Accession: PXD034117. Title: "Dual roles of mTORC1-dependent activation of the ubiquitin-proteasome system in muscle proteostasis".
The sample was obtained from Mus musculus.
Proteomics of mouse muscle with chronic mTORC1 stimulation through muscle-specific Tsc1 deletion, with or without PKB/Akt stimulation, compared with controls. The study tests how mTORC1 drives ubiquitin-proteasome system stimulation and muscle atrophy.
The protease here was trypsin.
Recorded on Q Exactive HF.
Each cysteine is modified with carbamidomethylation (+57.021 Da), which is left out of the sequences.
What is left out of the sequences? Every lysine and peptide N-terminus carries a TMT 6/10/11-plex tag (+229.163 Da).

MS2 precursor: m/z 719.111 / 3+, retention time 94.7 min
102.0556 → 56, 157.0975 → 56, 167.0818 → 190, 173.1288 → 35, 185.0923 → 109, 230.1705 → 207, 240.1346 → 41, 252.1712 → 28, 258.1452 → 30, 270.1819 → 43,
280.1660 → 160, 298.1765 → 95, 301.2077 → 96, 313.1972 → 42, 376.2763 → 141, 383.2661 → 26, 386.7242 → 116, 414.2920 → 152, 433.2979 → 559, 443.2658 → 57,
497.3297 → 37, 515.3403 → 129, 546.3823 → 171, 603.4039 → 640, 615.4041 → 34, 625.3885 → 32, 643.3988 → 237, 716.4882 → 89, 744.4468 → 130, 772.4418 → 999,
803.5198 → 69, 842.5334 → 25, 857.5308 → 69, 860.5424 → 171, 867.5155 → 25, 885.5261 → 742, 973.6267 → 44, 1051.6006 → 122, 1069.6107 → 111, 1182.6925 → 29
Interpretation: AITQELPSLLGSIGLGK, probability 0.99
Mods: only the fixed ones
Theoretical neutral mass: 2154.3030 Da
Intensity explained: 94%
Cleavages seen: 15 of 16
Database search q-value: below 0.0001
Protein: Sarcalumenin (Srl, Q7TQ48)
Organism: Mus musculus
Neutral mass: 2154.311 Da
Order not shown by the fragments: P7-S8
Matched peaks: {"102.0556": "imm(E)", "157.0975": "int(PS-CO)", "167.0818": "int(PS-H2O)", "185.0923": "int(PS)", "230.1705": "intact tag", "240.1346": "int(LGS-H2O)", "258.1452": "int(LGS)", "280.1660": "int(LPS-H2O)", "298.1765": "int(LPS)", "301.2077": "b1", "376.2763": "y1", "414.2920": "b2", "433.2979": "y2", "497.3297": "b3-H2O", "515.3403": "b3", "546.3823": "y3", "603.4039": "y4", "615.4041": "a4", "625.3885": "b4-H2O", "643.3988": "b4", "716.4882": "y5", "744.4468": "a5", "772.4418": "b5", "803.5198": "y6", "842.5334": "y7-H2O", "857.5308": "a6", "860.5424": "y7", "867.5155": "b6-H2O", "885.5261": "b6", "973.6267": "y8", "1051.6006": "b8-H2O", "1069.6107": "b8", "1182.6925": "b9"}